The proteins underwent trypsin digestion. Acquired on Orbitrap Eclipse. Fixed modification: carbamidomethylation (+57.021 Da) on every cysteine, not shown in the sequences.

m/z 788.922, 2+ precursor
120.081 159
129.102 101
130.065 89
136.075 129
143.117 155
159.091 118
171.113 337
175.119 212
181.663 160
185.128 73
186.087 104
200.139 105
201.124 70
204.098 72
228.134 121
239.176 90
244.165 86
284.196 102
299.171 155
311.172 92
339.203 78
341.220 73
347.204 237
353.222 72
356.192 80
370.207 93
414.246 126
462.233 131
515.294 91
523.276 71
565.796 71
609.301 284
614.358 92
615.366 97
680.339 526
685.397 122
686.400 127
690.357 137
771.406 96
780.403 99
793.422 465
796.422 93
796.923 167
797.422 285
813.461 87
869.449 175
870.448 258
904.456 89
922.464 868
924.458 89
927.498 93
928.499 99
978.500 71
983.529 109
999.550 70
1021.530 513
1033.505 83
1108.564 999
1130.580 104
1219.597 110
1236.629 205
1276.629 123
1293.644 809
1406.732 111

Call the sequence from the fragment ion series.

The precursor's neutral mass is 1575.829 Da, given m/z 788.922 and charge 2+.

The y-ion series, read from the C-terminus, with a start of 19.018 (water plus a proton):
y1 175.119: +156.101 = R
y3 347.204: +172.085 = tentatively A + T, order unknown
y4 462.233: +115.029 = D
y5 609.301: +147.068 = F
y6 680.339: +71.038 = A
y7 793.422: +113.083 = L/I
y8 922.464: +129.042 = E
y9 1021.530: +99.066 = V
y10 1108.564: +87.034 = S
y11 1236.629: +128.065 = Q
y12 1293.644: +57.015 = G
y13 1406.732: +113.088 = L/I
Gap between the last y ion and the whole peptide (MH+): 170.10 = tentatively A + V, or G + L/I, order unknown

b ions: N-terminus first, starting mass one proton (1.007):
b2 171.113: +170.106 = tentatively A + V, or G + L/I, order unknown
b3 284.196: +113.083 = L/I
b4 341.220: +57.024 = G

These steps get as far as {170.106}LGQSVELAFD{172.085}R, leaving the gaps open. Mass does not tell L from I, so L stands for either.

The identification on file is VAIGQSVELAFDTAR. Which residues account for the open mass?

- VA: calculated 170.106, observed 170.106
- TA: calculated 172.085, observed 172.085
The peptide's calculated mass is 1575.826 Da.

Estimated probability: 99%
Explained peaks:
1108.56: y(10)
922.46: y(8)
1293.64: y(12)
680.34: y(6)
1021.53: y(9)
793.42: y(7)
171.11: b(2)
609.30: y(5)
347.20: y(3)
175.12: y(1)
1236.63: y(11)
120.08: F immonium
143.12: a(2)
299.17: IGQ internal
462.23: y(4)
1276.63: y(12)-NH3
1406.73: y(13)
1219.60: y(11)-NH3
186.09: GQ internal
284.20: b(3)
780.40: prec-NH3^2+
370.21: AIGQ internal
904.46: y(8)-H2O
341.22: b(4)
185.13: AI internal
Likely co-fragmented peptide: AASVGSLSVPPAWAAANQAVTPAAR (3+, m/z 788.42): y(4) 414.25, y(5) 515.29, y(7) 685.40, y(8) 813.46, y(9) 927.50